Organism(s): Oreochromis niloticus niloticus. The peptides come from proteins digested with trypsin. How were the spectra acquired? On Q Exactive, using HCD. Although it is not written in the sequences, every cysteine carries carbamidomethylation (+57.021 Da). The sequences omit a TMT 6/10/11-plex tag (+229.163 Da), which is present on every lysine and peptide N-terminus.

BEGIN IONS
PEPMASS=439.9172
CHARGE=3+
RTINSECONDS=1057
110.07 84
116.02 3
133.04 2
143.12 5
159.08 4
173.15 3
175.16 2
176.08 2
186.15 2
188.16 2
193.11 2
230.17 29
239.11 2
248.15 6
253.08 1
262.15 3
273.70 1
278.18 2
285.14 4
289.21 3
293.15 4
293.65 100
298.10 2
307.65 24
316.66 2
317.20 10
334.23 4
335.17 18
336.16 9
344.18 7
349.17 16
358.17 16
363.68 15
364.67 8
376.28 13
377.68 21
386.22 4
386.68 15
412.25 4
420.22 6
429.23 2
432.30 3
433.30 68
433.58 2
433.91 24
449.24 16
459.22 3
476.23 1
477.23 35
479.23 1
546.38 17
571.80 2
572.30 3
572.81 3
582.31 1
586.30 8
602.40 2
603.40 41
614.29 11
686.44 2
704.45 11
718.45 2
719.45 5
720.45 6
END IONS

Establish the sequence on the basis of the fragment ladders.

The precursor m/z of 439.9172 at charge 3+ translates to a neutral mass of 1316.730 Da.

y ladder, starting at 19.018 for water plus a proton, read from the C-terminus:
y1 376.28: +357.26 = K(+229.16)
y2 433.30: +57.02 = G
y3 546.38: +113.08 = L/I
y4 603.40: +57.02 = G
y5 704.45: +101.05 = T
Last y ion to MH+: 613.29 = a gap that this step does not resolve

b series read N-terminus first; origin at a proton (1.007):
b1 317.20: +316.19 = S with the terminal +229.16
b2 477.23: +160.03 = C(+57.02)
b3 614.29: +137.06 = H

For the matched peptide, SCHTGLGK, the calculated mass is 1316.728 Da. The masses do not tell L from I, so that choice is not read from the ladders.

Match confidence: 0.99
Fragment assignments: imm H = 110.07; imm C(cam) = 133.04; internal TG = 159.08; whole tag = 230.17; internal HT = 239.11; y(3)++ = 273.70; a(1) = 289.21; internal CH = 298.10; b(3)++ = 307.65; b(1) = 317.20; b(4)-H2O++ = 349.17; b(4)++ = 358.17; y(1) = 376.28; b(5)-H2O++ = 377.68; b(5)++ = 386.68; y(6)-H2O++ = 412.25; y(2) = 433.30; prec-H2O+++ = 433.91; a(2) = 449.24; b(2)-H2O = 459.22; b(2) = 477.23; y(3) = 546.38; a(3) = 586.30; y(4) = 603.40; b(3) = 614.29; y(5)-H2O = 686.44; y(5) = 704.45